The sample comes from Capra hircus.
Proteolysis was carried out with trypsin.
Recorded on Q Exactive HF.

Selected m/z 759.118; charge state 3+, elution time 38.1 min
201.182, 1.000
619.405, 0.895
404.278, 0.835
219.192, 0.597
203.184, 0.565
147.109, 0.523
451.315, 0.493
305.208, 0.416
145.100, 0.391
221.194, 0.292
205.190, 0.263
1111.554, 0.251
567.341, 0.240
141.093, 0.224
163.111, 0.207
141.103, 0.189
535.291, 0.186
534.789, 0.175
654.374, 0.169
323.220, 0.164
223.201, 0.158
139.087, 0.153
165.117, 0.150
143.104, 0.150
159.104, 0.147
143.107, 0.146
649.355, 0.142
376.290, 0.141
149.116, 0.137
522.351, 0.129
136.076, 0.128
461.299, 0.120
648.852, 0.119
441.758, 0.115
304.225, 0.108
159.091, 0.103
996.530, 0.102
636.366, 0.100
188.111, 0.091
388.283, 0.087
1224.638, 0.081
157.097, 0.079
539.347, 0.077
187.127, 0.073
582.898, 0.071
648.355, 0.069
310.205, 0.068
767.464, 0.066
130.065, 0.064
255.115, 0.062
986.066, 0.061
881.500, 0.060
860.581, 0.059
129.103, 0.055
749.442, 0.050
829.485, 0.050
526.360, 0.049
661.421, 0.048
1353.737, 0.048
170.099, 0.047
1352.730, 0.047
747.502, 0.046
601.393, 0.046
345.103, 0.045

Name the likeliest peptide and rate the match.
[+304.2054]-VYSLNDDLK[+304.2054]PAK[+304.2054] (0.99)

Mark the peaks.
immonium Y (136.076) | y3²⁺ (310.205) | int NDD (345.103) | a1 (376.290) | b1 (404.278) | y1 (451.315) | y2 (522.351) | y4²⁺ (526.360) | a2 (539.347) | b2 (567.341) | y5²⁺ (582.898) | y3-H2O (601.393) | y3 (619.405) | b3-H2O (636.366) | b3 (654.374) | b4-H2O (749.442) | b4 (767.464) | b5 (881.500) | b6 (996.530) | b7 (1111.554) | b8 (1224.638)